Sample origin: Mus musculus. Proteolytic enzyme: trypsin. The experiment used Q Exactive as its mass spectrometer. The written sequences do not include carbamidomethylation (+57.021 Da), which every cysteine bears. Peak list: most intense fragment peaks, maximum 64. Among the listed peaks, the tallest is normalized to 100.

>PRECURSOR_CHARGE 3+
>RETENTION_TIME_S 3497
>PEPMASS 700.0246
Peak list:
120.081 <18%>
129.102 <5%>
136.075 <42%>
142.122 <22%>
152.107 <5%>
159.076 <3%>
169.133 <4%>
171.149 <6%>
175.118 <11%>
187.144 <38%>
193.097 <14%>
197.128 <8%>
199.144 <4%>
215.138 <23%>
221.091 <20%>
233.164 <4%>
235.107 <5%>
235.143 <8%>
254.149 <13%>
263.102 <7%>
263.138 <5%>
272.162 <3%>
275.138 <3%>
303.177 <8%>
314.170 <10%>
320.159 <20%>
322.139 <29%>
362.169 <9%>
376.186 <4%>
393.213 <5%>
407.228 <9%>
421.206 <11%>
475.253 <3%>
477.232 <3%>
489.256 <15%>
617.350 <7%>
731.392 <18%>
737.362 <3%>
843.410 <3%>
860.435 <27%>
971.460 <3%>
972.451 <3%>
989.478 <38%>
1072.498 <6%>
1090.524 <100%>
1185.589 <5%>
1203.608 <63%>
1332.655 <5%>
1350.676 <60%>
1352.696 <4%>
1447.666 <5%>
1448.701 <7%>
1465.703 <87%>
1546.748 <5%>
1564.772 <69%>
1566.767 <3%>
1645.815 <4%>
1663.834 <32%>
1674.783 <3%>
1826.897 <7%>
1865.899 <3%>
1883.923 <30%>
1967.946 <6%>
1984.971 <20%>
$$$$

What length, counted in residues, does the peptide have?
17 amino acid residues.

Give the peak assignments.
175.118: y1 +R, 303.177: y2 +Q, 489.256: y3 +W, 617.350: y4 +K, 731.392: y5 +N, 860.435: y6 +E, 989.478: y7 +E, 1090.524: y8 +T, 1203.608: y9 +L, 1350.676: y10 +F, 1465.703: y11 +D, 1564.772: y12 +V, 1663.834: y13 +V, 1826.897: y14 +Y, 1883.923: y15 +G, 1984.971: y16 +T, 215.138: b2 +IT, 272.162: b3 +G, 843.410: y6-NH3, 971.460: y7-H2O, 972.451: y7-NH3, 1185.589: y9-H2O, 1332.655: y10-H2O, 1546.748: y12-H2O, 1645.815: y13-H2O, 1865.899: y15-H2O, 1967.946: y16-NH3, 197.128: b2-H2O, 254.149: b3-H2O, 187.144: a2, 159.076: internal-TG, 171.149: internal-VV-CO, 193.097: internal-GY-CO, 199.144: internal-VV, 221.091: internal-GY, 235.107: internal-DF-CO, 235.143: internal-YV-CO, 263.102: internal-DF, 263.138: internal-YV, 314.170: internal-VVD, 320.159: internal-GYV, 322.139: internal-TGY, 362.169: internal-VDF, 376.186: internal-DFL, 421.206: internal-TGYV, 475.253: internal-VDFL, 477.232: internal-YVVD, 120.081: imm(F), 136.075: imm(Y)

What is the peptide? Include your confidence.
ITGYVVDFLTEENKWQR, 99%

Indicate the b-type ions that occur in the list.
b2 and b3.

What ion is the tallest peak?
m/z 1090.524 represents y8, namely the last 8 residues (TEENKWQR), charge 1+.

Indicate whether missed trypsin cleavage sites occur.
Cleavage was missed after K14, for a total of 1.